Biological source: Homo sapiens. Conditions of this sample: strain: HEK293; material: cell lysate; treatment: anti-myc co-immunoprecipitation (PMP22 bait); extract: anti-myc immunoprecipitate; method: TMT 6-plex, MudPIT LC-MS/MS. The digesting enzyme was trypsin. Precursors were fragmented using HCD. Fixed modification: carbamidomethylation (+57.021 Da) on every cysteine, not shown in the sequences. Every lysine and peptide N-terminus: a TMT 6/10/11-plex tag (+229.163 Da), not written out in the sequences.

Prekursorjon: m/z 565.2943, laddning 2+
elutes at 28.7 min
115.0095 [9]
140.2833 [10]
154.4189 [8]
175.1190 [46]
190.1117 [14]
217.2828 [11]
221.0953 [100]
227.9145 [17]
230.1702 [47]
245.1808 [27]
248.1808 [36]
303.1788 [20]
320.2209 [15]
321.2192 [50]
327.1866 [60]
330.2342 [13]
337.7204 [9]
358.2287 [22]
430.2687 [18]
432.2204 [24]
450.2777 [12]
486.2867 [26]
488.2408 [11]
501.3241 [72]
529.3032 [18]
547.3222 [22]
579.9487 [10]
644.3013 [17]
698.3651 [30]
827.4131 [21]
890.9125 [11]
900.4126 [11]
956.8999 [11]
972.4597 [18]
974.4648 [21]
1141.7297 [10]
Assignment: QQPDEQR (98%)
Mass error: +1.2 ppm | Share of listed intensity explained: 31% | Cleavages seen: 5 of 6 | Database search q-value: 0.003 | Protein's organism: Homo sapiens | Observed mass: 1128.574 Da | Residues whose order the peaks leave open: P3-D4
Fragment matches: 175.12 [y1]; 230.17 [intact tag]; 303.18 [y2]; 330.23 [a1]; 358.23 [b1]; 432.22 [y3]; 486.29 [b2]; 644.30 [y5]; 698.37 [b4]; 827.41 [b5]